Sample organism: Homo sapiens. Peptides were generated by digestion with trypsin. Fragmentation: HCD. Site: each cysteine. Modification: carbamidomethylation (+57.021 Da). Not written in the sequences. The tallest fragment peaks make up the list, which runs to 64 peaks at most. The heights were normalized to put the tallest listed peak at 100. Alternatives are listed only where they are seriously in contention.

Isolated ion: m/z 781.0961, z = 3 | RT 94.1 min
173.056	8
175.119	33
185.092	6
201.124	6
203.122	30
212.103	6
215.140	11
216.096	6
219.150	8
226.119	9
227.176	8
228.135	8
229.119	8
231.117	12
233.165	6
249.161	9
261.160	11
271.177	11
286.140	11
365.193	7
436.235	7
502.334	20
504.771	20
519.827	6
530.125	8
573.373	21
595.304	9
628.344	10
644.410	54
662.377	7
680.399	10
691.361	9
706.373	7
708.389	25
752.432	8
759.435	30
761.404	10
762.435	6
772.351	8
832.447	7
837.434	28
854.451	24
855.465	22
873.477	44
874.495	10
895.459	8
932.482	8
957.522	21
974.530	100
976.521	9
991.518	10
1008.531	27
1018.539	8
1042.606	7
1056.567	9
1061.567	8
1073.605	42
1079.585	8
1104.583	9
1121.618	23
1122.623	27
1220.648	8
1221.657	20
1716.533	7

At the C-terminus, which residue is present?
R, that is, arginine.

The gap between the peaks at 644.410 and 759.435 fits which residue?
The gap amounts to 115.025; the matching residue is aspartate (D) at residue mass 115.027.

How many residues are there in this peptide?
The peptide is 20 residues long.

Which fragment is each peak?
175.119 y1 +R
502.334 y4 +TIL
573.373 y5 +A
644.410 y6 +A
759.435 y7 +D
873.477 y8 +N
974.530 y9 +T
1073.605 y10 +V
231.117 b2 +MV
595.304 b5 +INH
708.389 b6 +L
837.434 b7 +E
1008.531 b8 +K[+43.0058]
504.771 b8^2+
1121.618 b9 +L
271.177 y2-NH3
855.465 y8-H2O
1056.567 y10-NH3
691.361 b6-NH3
1104.583 b9-NH3
1018.539 b18-H2O^2+
203.122 a2
201.124 int(VT)
215.140 int(TI)
216.096 int(TN)
227.176 int(IL)
228.135 int(IN)
233.165 int(LF-CO)
261.160 int(LF)
365.193 int(INH)
1122.623 b9 13C

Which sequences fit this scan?
MVINHLEK[+43.0058]LFVTNDAATILR (0.99)

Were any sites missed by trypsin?
None present.

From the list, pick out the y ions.
y1, y4, y5, y6, y7, y8, y9 and y10.

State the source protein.
T-complex protein 1 subunit theta (CCT8, P50990), residues 55 to 74.